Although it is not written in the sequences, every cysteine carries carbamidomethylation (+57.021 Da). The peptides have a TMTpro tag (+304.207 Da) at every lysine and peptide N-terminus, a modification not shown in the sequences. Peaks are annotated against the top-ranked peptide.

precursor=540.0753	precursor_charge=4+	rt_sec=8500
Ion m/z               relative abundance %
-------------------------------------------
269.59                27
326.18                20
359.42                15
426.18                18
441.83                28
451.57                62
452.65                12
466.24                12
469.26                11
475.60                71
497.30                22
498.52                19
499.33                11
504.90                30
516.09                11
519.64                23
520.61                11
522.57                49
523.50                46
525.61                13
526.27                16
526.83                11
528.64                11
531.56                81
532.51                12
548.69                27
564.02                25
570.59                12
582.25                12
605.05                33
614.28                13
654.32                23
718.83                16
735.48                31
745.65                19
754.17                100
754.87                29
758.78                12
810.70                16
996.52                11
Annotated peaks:
451.57	y1
426.18	y5(2+)
475.60	y6(2+)
519.64	b2
735.48	b4
996.52	b6
548.69	b7(2+)
605.05	b8(2+)
718.83	b10(2+)
754.17	b11(2+)
810.70	b12(2+)
452.65	y1+i
Sequences that fit:
1. LTTDFNVIVQALSK [99%]
Mods: only the fixed ones
Calculated mass: 2156.2702 Da
Precursor error: +0.9 ppm
Bonds covered: 10 of 13
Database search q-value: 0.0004
Observed mass: 2156.272 Da

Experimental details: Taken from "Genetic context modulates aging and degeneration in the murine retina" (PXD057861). The sample derives from Mus musculus. Recorded for this sample: material: retina; mixed conditions: nine mouse strains at 4, 12 and 18 months, both sexes, plus pooled carrier channel. Digest: trypsin. Measured on Orbitrap Eclipse (CID). Fragments were measured at unit resolution, so match them within 0.5 m/z.